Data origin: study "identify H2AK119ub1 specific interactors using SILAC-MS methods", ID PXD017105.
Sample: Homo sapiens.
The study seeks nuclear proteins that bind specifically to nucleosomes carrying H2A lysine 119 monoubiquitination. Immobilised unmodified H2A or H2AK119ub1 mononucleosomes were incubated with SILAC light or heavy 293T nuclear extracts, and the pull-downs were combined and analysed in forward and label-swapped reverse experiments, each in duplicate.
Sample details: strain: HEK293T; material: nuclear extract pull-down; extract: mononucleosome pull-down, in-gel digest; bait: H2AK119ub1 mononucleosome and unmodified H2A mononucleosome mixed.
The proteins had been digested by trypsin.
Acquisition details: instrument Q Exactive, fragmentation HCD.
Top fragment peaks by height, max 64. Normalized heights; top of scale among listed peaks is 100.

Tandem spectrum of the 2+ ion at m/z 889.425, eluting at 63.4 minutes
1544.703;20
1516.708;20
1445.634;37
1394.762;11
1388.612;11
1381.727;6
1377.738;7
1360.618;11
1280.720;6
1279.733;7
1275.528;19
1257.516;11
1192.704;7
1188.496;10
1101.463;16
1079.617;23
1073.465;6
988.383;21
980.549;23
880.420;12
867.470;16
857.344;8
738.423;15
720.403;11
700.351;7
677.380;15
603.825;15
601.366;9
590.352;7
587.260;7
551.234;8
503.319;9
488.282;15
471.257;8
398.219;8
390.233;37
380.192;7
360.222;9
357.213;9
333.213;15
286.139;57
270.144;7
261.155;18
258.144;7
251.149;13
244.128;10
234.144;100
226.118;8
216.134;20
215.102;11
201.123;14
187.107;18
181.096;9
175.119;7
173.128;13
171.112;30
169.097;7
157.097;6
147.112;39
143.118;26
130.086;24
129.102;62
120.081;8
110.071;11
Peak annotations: 147.112 y1; 234.144 y2; 333.213 y3; 390.233 y4; 503.319 y5; 590.352 y6; 677.380 y7; 603.825 y11(2+); 857.344 b7; 988.383 b8; 1101.463 b9; 551.234 b9(2+); 1188.496 b10; 1275.528 b11; 1388.612 b12; 1445.634 b13; 1544.703 b14; 129.102 y1-H2O; 130.086 y1-NH3; 216.134 y2-H2O; 1257.516 b11-H2O; 1073.465 a9; 1360.618 a12; 1516.708 a14; 880.420 precursor-H2O(2+); 143.118 int. LG-CO; 157.097 int. GV; 169.097 int. VS-H2O; 171.112 int. LG; 173.128 int. IS-CO; 187.107 int. VS; 201.123 int. IS; 226.118 int. GVS-H2O; 244.128 int. GVS; 258.144 int. SLG; 357.213 int. SLGV
First choice: C(pyrocam)AEIDREMISSLGVSK
Confidence: more likely than not, 70%